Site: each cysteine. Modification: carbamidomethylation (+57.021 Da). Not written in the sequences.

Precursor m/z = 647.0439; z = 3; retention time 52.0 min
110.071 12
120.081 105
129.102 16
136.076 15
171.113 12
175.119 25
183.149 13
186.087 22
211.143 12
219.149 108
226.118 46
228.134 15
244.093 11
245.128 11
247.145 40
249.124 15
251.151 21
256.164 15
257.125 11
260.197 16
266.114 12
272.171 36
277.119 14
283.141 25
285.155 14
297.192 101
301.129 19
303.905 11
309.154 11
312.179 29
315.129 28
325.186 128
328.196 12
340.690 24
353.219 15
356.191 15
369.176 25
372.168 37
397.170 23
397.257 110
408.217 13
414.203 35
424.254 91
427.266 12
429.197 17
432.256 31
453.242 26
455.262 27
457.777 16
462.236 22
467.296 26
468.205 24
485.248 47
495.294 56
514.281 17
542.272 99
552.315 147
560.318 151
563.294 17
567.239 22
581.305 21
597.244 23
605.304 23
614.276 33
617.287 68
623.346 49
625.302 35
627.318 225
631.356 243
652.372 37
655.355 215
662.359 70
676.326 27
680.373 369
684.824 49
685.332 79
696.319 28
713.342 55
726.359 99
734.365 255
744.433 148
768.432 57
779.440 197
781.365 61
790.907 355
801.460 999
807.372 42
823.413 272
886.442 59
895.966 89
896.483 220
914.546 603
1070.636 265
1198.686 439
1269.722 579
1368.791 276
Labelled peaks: 110.07 immonium H; 120.08 immonium F; 129.10 y1-H2O; 136.08 immonium Y; 171.11 VA internal; 186.09 GAG internal; 219.15 a2; 226.12 PAG internal; 228.13 AGV internal; 245.13 FP internal; 247.15 b2; 251.15 HI internal; 256.16 GVV internal; 257.13 AGAG internal; 260.20 y2; 285.16 GAGV internal; 301.13 YH internal; 325.19 PAGV internal; 372.17 AYH internal; 397.26 y3; 424.25 PAGVV internal; 457.78 y8 2+; 485.25 LAYH internal; 495.29 PAGVVA internal; 560.32 y4; 631.36 y5; 744.43 y6; 801.46 y7; 914.55 y8; 1070.64 y10; 1198.69 y12; 1269.72 y13; 1368.79 y14
Best match: VFPAGVVAGAGVLGLAYHIK (99%)
Formula: C93H147N23O22 | Theoretical neutral mass: 1938.1091 Da | Error: +0.4 ppm | Explained intensity: 53% | Precursor neutral mass: 1938.110 Da

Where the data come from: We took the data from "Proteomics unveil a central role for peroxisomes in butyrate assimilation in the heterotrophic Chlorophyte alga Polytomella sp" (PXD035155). Sample species: Polytomella sp. SAG 198.80. For digestion, trypsin was used. Acquisition instrument: Q Exactive HF.